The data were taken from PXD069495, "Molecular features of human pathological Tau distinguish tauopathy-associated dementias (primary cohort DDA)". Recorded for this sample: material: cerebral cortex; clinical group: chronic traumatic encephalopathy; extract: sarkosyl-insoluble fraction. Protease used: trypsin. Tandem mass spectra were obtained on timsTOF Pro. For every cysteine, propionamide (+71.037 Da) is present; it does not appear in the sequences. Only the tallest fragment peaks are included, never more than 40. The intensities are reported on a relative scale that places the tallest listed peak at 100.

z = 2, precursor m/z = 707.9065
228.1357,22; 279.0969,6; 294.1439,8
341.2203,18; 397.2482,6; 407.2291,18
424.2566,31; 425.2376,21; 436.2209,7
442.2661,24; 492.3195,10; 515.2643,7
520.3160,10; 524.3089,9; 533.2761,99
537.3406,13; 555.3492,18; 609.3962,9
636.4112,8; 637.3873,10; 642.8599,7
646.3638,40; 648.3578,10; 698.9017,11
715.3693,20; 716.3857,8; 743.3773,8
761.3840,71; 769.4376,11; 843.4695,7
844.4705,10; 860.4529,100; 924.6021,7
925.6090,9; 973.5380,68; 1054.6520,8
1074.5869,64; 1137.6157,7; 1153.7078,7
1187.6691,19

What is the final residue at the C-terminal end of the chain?
Residue: lysine (K).

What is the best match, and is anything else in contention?
LNLTLVDLPGMTK 0.99

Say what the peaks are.
228.1357 b2, 341.2203 b3, 424.2566 b4-H2O, 425.2376 b4-NH3, 436.2209 y4, 442.2661 b4, 515.2643 y5-H2O, 533.2761 y5, 537.3406 b5-H2O, 555.3492 b5, 636.4112 b6-H2O, 637.3873 b6-NH3, 646.3638 y6, 698.9017 prec-H2O(2+), 743.3773 y7-H2O, 761.3840 y7, 769.4376 b7, 860.4529 y8, 973.5380 y9, 1074.5869 y10, 1187.6691 y11

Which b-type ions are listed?
b2, b3, b4, b5 and b7.

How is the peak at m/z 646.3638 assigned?
Peak at m/z 646.3638, assigned y6: the last 6 residues (LPGMTK), charge 1+.

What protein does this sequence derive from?
Dynamin-1 (DNM1, Q05193), residues 130 to 142.